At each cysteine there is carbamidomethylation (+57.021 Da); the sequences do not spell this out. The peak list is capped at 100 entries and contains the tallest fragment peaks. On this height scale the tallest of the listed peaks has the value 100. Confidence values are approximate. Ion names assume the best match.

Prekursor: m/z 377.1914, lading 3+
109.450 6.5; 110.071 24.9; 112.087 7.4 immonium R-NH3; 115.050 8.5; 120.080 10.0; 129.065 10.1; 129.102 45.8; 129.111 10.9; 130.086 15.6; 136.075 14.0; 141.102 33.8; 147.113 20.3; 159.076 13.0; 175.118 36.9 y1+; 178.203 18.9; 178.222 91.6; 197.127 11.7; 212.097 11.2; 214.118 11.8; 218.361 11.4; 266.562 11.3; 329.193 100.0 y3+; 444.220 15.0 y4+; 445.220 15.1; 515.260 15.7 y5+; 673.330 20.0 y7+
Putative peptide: VDK[GG]SAADGPR 0.99
Modifications: a diglycine remnant of ubiquitin on K3
Monoisotopic mass: 1128.5523 Da
Mass error: +0.0 ppm
Explained intensity: 33%
Cleavages seen: 5 of 9
Source protein: Phenylalanine--tRNA ligase alpha subunit (FARSA, Q9Y285)
Taxon: Homo sapiens
Measured neutral mass: 1128.552 Da
Order taken from the database: V1-K3, S4-A5, G8-P9

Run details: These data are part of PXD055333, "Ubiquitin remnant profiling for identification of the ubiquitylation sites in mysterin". The sample originates from Homo sapiens. Sample conditions: strain: HEK293T; material: cells; genotype: mysterin RING finger mutant (H4014N) overexpression; extract: K-ε-GG ubiquitin remnant peptide enrichment. Digestion protease: trypsin. Mass spectrometer: Orbitrap Fusion Lumos. Fragmentation method: HCD.